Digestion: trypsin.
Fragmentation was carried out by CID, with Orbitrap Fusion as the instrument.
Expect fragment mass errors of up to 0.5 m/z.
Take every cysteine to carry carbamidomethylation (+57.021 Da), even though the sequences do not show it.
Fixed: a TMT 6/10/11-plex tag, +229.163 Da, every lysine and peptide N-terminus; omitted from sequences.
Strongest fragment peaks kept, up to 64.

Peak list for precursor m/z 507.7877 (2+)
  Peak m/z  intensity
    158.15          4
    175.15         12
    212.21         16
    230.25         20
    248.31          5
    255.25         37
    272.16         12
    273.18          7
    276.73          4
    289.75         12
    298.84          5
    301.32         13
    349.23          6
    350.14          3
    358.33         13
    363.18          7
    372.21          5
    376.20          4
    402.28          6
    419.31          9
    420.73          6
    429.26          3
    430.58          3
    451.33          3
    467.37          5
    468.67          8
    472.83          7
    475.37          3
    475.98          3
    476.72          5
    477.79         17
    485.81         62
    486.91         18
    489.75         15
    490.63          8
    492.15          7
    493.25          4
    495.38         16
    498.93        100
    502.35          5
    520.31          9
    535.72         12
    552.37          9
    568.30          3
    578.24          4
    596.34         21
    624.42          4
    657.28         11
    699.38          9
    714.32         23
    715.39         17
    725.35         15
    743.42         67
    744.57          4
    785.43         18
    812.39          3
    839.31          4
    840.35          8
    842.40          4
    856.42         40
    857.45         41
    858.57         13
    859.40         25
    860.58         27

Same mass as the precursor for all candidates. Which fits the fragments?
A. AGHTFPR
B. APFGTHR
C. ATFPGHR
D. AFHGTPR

Option A. The b and y ions that match come to 15 for A, 5 for B, 6 for C and 9 for D.

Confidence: firm, 99%
Fragment matches: 175.15 [y1+] | 272.16 [y2+] | 419.31 [y3+] | 520.31 [y4+] | 657.28 [y5+] | 714.32 [y6+] | 301.32 [b1+] | 358.33 [b2+] | 495.38 [b3+] | 596.34 [b4+] | 743.42 [b5+] | 840.35 [b6+] | 158.15 [y1-NH3+] | 255.25 [y2-NH3+] | 402.28 [y3-NH3+] | 502.35 [y4-H2O+] | 578.24 [b4-H2O+] | 725.35 [b5-H2O+] | 467.37 [a3+] | 498.93 [precursor-H2O++] | 744.57 [b5+ M+1]